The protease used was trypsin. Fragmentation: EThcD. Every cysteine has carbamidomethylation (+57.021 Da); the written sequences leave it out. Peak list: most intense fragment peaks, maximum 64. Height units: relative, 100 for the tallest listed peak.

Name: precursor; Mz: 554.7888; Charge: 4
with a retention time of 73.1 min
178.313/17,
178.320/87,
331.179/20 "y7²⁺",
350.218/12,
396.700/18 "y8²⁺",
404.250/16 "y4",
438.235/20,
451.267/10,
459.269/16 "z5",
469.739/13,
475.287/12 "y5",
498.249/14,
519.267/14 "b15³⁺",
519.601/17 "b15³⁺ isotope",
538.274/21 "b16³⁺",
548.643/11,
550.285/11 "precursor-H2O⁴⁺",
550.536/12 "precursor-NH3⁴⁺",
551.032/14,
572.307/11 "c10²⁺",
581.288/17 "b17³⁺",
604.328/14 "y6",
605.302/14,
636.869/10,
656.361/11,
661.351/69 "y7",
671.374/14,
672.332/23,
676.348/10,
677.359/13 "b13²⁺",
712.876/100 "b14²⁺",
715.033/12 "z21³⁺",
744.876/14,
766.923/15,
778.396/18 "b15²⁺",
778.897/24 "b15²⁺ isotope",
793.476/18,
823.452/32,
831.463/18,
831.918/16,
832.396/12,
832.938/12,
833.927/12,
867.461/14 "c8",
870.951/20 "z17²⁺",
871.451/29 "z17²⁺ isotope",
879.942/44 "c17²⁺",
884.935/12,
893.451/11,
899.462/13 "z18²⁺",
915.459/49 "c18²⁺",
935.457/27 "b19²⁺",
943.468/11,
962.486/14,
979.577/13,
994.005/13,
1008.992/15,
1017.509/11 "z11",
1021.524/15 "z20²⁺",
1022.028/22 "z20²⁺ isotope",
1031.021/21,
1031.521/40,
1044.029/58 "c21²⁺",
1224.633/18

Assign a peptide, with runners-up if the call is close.
- GTMIGRPHLYGLGAMGEAGVTK (confidence 0.99)

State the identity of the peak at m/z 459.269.
m/z 459.269 is identified as z5, representing the last 5 residues (AGVTK), charge 1+.

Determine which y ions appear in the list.
y4, y5, y6, y7 and y8.

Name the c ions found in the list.
c8, c10, c17, c18 and c21.

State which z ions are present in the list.
z5, z11, z17, z18, z20 and z21.